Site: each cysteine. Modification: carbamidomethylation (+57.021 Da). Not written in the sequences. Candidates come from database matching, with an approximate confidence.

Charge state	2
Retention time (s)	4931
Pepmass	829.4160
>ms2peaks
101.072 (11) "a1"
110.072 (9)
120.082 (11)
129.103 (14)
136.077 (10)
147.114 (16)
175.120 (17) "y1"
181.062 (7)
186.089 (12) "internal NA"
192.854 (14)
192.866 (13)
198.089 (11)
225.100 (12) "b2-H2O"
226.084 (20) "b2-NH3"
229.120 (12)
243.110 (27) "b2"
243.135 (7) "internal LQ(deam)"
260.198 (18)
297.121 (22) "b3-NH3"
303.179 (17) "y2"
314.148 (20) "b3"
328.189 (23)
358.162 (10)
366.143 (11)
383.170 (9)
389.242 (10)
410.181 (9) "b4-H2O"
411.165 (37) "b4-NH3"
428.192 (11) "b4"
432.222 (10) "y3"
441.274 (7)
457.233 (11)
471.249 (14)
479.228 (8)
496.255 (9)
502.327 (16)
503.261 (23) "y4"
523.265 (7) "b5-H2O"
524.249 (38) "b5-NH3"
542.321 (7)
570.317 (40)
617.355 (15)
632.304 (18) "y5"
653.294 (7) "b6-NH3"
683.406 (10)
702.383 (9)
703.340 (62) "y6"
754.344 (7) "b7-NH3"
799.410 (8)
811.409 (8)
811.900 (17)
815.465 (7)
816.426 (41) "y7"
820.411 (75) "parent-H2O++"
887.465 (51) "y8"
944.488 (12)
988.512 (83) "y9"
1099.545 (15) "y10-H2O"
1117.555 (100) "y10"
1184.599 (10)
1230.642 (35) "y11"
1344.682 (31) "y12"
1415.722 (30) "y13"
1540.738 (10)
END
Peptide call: QNANLQ(deam)TAIAEAEQR
P(correct): 99%
Elemental formula: C67H112N22O27
Bonds covered: 13 of 14
Protein match: Keratin, type II cytoskeletal 2 oral (KRT76, Q01546)
Position in protein: 421-435

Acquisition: The sample was sourced from Homo sapiens. Sample details: material: saliva; clinical group: healthy. The protease here was trypsin. Ions fragmented via HCD.